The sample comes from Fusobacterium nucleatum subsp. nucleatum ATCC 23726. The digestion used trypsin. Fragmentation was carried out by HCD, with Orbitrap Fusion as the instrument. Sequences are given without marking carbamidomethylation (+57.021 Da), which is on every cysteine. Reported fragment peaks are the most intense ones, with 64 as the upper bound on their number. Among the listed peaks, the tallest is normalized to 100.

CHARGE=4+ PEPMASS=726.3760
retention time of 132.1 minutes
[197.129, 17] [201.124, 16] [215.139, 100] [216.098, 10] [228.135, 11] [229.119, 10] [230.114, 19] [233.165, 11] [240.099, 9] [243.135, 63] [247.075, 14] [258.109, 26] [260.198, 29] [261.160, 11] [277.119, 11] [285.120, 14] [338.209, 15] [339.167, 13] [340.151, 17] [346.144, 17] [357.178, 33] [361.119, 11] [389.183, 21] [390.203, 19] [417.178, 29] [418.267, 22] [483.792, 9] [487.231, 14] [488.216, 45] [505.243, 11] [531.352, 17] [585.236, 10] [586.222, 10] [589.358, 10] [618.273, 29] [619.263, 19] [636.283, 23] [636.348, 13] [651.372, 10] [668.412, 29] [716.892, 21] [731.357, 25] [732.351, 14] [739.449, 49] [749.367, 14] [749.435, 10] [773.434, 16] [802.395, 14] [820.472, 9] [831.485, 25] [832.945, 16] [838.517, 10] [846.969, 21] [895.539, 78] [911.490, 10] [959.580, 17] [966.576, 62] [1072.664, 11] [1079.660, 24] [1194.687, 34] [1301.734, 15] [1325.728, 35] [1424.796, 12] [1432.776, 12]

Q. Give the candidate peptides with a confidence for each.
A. QTGFAMLATNSVQEVMDLAGVAHLSALK
Reliability: confident, 99%

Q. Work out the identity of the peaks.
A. 895.539 y9, 966.576 y10, 739.449 y7, 488.216 b5-NH3, 1325.728 y13, 1194.687 y12, 357.178 internal-VQE, 417.178 b4-NH3, 260.198 y2, 668.412 y6, 618.273 b6-H2O, 258.109 internal-QE, 731.357 b7-H2O, 1079.660 y11, 636.283 b6, 418.267 y4, 230.114 b2, 531.352 y5, 346.144 internal-VMD, 832.945 y16-NH3²⁺, 201.124 y4-NH3²⁺, 802.395 b8-H2O, 247.075 internal-MD, 487.231 b5-H2O, 749.367 b7, 339.167 internal-VQE-H2O, 1424.796 y14, 505.243 b5, 228.135 internal-VQ, 229.119 internal-EV, 838.517 y8, 216.098 internal-TN, 483.792 y10²⁺, 240.099 internal-QE-H2O

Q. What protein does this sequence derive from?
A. Pyruvate synthase (nifJ, D5RD18), residues 135 to 162.

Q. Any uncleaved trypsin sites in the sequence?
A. Zero missed sites.

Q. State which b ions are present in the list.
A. b2, b5, b6 and b7.

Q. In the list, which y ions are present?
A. y2, y4, y5, y6, y7, y8, y9, y10, y11, y12, y13 and y14.